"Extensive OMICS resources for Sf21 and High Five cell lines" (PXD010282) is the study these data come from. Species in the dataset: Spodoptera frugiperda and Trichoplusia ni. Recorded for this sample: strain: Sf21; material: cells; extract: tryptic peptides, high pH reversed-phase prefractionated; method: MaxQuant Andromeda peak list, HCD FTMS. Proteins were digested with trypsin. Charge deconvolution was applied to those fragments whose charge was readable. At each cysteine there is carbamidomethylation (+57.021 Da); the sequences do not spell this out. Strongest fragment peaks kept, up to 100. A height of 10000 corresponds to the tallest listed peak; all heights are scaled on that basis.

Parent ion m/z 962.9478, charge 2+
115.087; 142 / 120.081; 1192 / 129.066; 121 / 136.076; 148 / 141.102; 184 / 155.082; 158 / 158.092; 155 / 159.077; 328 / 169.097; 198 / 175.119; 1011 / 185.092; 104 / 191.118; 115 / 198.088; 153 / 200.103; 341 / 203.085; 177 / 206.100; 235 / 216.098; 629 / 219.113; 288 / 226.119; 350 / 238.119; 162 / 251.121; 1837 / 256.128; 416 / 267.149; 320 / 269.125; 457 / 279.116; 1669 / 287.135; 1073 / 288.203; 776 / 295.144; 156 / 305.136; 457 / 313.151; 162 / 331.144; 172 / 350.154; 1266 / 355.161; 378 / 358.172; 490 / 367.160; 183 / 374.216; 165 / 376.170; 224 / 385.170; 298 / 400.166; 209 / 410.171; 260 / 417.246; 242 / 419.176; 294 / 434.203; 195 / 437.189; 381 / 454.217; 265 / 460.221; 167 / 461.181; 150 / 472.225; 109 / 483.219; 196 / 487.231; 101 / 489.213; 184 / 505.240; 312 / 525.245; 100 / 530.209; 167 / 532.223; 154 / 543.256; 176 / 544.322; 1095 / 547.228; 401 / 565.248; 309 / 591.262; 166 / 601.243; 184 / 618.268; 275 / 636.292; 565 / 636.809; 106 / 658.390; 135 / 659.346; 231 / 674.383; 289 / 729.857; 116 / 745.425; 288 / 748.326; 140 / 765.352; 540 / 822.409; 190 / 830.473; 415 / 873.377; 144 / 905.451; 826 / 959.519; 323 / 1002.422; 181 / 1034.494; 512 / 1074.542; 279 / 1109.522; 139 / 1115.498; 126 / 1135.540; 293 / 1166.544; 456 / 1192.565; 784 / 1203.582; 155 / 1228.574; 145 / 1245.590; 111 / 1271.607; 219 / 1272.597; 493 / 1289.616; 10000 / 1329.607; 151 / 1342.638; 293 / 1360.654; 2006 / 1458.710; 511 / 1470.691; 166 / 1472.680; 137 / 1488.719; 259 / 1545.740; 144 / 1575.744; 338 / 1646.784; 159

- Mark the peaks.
  120.081 (F immonium), 141.102 (int AP-CO), 155.082 (int PG), 158.092 (y1-NH3+), 159.077 (int AS), 169.097 (int AP), 175.119 (y1+), 191.118 (int FA-CO), 198.088 (int SQ-H2O), 200.103 (int QA), 216.098 (int SQ), 219.113 (int FA), 226.119 (int APG), 238.119 (int PGT-H2O), 251.121 (a2+), 256.128 (int PGT), 269.125 (int ASQ-H2O), 279.116 (b2+), 287.135 (int ASQ), 288.203 (y2+), 350.154 (b3+), 358.172 (int ASQA), 385.170 (int PGTE), 417.246 (y3+), 419.176 (b4-H2O+), 434.203 (int FASQ), 437.189 (b4+), 489.213 (int CSLQ), 565.248 (b5+), 618.268 (b6-H2O+), 658.390 (y5+), 745.425 (y6+), 905.451 (y7+), 1034.494 (y8+), 1135.540 (y9+), 1192.565 (y10+), 1271.607 (y11-H2O+), 1272.597 (y11-NH3+), 1289.616 (y11+), 1342.638 (y12-H2O+), 1360.654 (y12+), 1470.691 (y13-H2O+), 1488.719 (y13+), 1575.744 (y14+), 1646.784 (y15+)

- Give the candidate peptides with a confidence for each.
  MFASQAPGTECSLQELR [99%]

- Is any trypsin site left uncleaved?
  Missed cleavages: none.

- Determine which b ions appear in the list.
  b2, b3, b4 and b5.

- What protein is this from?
  Anaphase-promoting complex subunit 2 (LOC118275708, A0A2H1VNG1, Spodoptera frugiperda), residues 736 to 752; the same sequence is also encoded elsewhere (other genes: 1).